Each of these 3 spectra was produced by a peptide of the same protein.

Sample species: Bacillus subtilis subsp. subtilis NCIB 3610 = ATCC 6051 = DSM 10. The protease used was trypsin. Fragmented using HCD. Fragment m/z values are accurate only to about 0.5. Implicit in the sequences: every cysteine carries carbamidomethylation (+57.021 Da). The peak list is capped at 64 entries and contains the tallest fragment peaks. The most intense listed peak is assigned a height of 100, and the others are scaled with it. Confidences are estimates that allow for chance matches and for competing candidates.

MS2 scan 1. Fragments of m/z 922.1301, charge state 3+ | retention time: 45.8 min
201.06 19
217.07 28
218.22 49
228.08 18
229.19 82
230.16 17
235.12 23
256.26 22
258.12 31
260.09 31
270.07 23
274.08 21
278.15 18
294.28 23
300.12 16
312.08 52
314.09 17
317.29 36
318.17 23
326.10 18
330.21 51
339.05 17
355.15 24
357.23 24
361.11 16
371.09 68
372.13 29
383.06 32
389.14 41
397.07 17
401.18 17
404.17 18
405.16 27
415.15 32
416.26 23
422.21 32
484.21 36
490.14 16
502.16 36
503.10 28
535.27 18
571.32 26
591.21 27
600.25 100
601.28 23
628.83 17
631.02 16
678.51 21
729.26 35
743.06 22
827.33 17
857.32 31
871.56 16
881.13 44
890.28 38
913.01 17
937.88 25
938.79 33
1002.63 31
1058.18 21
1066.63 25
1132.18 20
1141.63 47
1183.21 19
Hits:
  IDTATMQELNYEVDGNLKEPSVVAK	confident, 99%
Annotation:
y2	218.22
y3	317.29
y6	600.25
y7	729.26
y8	857.32
y11	1141.63
y11++	571.32
y12++	628.83
y13++	678.51
y14++	743.06
y16++	881.13
y17++	937.88
y18++	1002.63
y20++	1132.18
b2	229.19
b3	330.21
b4	401.18
b5	502.16
b8	890.28
y3-NH3	300.12
b3-H2O	312.08
b4-H2O	383.06
b5-H2O	484.21
y19++ or y10-H2O	1066.63
y6 iso1	601.28

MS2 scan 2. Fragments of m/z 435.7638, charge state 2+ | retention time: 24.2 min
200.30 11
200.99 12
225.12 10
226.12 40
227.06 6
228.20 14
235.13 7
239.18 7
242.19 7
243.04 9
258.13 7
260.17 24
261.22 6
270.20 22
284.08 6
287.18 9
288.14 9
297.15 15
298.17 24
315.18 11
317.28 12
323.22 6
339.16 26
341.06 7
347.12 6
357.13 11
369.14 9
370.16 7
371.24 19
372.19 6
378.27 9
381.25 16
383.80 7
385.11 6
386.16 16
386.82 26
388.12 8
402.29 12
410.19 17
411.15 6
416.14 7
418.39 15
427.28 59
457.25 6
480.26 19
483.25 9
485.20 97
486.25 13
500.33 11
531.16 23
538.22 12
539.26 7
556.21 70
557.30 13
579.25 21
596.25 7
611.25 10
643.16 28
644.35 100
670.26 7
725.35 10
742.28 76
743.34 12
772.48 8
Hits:
  KWAPQLK	confident, 99%
Annotation:
y2	260.17
y3	388.12
y4	485.20
y5	556.21
y6	742.28
b2	315.18
b3	386.16
b4	483.25
b5	611.25
y6-NH3	725.35
b3-NH3	369.14
a2	287.18
y2-NH3 or y4++	243.04
y4 iso1	486.25
y5 iso1	557.30
y6 iso1	743.34

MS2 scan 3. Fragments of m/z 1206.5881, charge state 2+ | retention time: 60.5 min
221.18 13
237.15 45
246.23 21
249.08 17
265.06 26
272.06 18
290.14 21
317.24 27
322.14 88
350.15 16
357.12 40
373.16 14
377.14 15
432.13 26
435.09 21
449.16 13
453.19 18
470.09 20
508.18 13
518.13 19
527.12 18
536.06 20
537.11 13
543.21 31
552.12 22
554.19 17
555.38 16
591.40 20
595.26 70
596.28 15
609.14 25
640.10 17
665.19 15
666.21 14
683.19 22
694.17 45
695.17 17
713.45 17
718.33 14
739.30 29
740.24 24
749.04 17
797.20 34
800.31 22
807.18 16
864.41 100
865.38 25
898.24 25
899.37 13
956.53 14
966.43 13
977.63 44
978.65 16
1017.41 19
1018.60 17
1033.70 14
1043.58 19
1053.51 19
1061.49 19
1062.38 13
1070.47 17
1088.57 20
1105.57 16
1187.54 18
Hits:
  TYGMTFGGTYPMQIGLVYDAVK	confident, 99%
Annotation:
y2	246.23
y3	317.24
y4	432.13
y5	595.26
y6	694.17
y8	864.41
y9	977.63
y10	1105.57
y13++	749.04
b2	265.06
b3	322.14
b4	453.19
b5	554.19
y10-NH3	1088.57
b4-H2O	435.09
b5-H2O	536.06
b6-H2O	683.19
b8-H2O	797.20
b9-H2O	898.24
b10-H2O	1061.49
a2	237.15
y5 iso1	596.28
y6 iso1	695.17
y8 iso1	865.38
b9-H2O iso1	899.37
y9 iso1	978.65
b10-H2O iso1	1062.38

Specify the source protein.
Choline-binding protein (opuBC, Q45462).

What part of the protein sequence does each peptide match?
KWAPQLK (161-167), TYGMTFGGTYPMQIGLVYDAVK (188-209), IDTATMQELNYEVDGNLKEPSVVAK (271-295).

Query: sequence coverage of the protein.
Sequence coverage: 54/306 residues, 18%.